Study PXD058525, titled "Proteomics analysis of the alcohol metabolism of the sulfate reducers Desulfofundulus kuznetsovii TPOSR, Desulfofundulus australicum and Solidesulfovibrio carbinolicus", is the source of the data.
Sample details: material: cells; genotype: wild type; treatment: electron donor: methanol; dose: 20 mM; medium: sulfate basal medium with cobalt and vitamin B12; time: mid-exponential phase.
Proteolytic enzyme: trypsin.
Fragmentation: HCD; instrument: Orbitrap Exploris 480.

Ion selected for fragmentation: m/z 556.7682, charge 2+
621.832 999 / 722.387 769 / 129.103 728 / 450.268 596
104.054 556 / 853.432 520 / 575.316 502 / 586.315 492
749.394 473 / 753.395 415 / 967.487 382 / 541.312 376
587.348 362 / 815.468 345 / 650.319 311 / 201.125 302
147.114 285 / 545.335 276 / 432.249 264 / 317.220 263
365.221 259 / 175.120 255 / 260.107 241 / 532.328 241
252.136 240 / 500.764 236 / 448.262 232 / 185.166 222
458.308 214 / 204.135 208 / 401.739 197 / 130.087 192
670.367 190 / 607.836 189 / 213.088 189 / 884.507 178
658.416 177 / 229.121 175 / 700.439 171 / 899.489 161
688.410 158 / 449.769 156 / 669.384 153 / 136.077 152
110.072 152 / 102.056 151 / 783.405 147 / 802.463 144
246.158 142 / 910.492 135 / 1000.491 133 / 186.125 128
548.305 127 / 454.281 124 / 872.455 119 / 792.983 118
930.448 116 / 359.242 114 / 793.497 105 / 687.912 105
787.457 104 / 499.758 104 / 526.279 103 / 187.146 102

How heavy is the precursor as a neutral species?
1111.522 Da, from (m/z − 1.00728) × 2.

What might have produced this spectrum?
#1 AGMMFSLEAR (almost certain, 98%)

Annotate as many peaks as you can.
102.056	Imm-E
104.054	Imm-M
175.120	y1
246.158	y2
260.107	b3
575.316	y5
722.387	y6
853.432	y7
Apparently also in the isolation window: RSPLSPDVDLEVLAR [z=3] - y3 359.242, b4 454.281, y4 458.308, b5 541.312, y6 700.439, b7 753.395, y7 815.468, b9 967.487